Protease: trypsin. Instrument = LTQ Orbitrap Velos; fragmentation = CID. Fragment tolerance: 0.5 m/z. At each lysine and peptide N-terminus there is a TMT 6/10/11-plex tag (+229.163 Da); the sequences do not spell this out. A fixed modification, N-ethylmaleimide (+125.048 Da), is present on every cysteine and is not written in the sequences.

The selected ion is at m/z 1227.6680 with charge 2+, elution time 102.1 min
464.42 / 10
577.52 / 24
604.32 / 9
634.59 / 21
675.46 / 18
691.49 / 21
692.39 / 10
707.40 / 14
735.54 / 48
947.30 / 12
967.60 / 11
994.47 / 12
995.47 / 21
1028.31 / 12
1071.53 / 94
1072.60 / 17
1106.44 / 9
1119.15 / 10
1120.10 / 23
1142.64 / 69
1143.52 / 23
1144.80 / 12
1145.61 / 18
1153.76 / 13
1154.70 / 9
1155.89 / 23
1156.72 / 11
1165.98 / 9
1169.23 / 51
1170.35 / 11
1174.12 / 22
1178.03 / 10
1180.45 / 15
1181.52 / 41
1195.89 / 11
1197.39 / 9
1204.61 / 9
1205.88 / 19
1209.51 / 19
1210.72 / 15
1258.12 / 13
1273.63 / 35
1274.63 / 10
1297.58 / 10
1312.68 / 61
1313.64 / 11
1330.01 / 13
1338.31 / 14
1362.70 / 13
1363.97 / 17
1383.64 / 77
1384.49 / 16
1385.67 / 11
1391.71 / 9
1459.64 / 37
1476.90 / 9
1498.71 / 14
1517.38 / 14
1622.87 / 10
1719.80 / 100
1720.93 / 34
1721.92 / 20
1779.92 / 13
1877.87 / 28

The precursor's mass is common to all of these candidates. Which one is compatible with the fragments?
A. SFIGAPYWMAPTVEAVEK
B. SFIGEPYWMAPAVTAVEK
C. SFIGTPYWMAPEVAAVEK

The answer is C, SFIGTPYWMAPEVAAVEK. Totals of matched b and y ions: 7 for A, 8 for B and 18 for C.

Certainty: 0.99
Fragment annotation: y3+ 604.32 | y4+ 675.46 | a5+ 707.40 | b5+ 735.54 | b7+ 995.47 | y8+ 1071.53 | y8+ isotope 1072.60 | y9+ 1142.64 | y9+ isotope 1143.52 | b8+ 1181.52 | y10+ 1273.63 | y10+ isotope 1274.63 | b9+ 1312.68 | b9+ isotope 1313.64 | b10+ 1383.64 | b10+ isotope 1384.49 | y11+ 1459.64 | y12+ 1622.87 | y13+ 1719.80 | y13+ isotope 1720.93 | b14+ 1779.92 | y15+ 1877.87